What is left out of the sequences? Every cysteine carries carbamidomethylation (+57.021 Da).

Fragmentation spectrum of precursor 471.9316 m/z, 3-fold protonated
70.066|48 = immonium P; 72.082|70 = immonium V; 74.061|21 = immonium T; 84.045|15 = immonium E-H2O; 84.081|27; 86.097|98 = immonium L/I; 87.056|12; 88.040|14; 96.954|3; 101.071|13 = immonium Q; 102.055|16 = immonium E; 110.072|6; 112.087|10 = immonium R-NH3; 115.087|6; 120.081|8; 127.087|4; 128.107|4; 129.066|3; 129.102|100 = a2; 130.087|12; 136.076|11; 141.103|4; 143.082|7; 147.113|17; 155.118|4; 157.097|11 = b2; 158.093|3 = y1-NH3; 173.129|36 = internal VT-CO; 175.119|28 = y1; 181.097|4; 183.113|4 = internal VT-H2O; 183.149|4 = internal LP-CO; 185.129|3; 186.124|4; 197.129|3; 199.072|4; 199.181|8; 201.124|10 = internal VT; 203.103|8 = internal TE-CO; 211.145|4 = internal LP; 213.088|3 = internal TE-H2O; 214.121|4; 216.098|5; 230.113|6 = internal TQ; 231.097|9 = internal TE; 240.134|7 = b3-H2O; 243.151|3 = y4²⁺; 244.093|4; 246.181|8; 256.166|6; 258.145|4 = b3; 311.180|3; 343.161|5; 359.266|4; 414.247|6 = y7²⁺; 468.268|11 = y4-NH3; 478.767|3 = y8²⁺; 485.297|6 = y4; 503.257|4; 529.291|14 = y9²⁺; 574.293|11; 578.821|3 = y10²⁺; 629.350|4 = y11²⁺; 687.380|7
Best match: GVTVTETQLPGRR (almost certain)
Modified residues: none; Chemical formula: C59H104N20O20; Precursor mass error: -0.4 ppm; Intensity explained: 72%; Bonds covered: 7 of 12; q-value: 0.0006; Observed mass: 1412.773 Da; Order not shown by the fragments: G1-V2, T7-L9, P10-R12

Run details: The digest was prepared with trypsin. Fragmentation mode: HCD.